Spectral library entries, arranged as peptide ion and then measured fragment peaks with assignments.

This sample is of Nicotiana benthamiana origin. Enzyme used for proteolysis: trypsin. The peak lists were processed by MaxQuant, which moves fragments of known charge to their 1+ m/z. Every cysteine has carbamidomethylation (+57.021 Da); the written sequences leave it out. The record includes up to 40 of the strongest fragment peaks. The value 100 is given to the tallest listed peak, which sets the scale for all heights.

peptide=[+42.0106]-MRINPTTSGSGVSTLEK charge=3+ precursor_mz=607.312
120.081 6
129.102 9 y1-H2O
147.113 8 y1
171.113 14
276.155 6 y2
355.194 27
389.239 4 y3
490.286 7 y4
493.288 6
557.286 100 b4
577.319 23 y5
676.387 8 y6
692.355 6
710.368 16
720.350 6
727.391 16 a6
733.409 25 y7
737.376 49 b6-H2O
755.385 31 b6
808.357 6
820.411 22
820.441 20 y8
838.423 52 b7-H2O
856.434 10 b7
859.453 8 y9-H2O
877.462 37 y9
879.449 5
907.444 9
925.455 9 b8-H2O
946.480 11 y10-H2O
964.465 8
964.493 38 y10
982.477 4 b9-H2O
1029.522 4
1047.532 10 y11-H2O
1065.541 39 y11
1719.902 5
1765.887 15
1783.898 35
1801.911 8
How sure: very high, 99%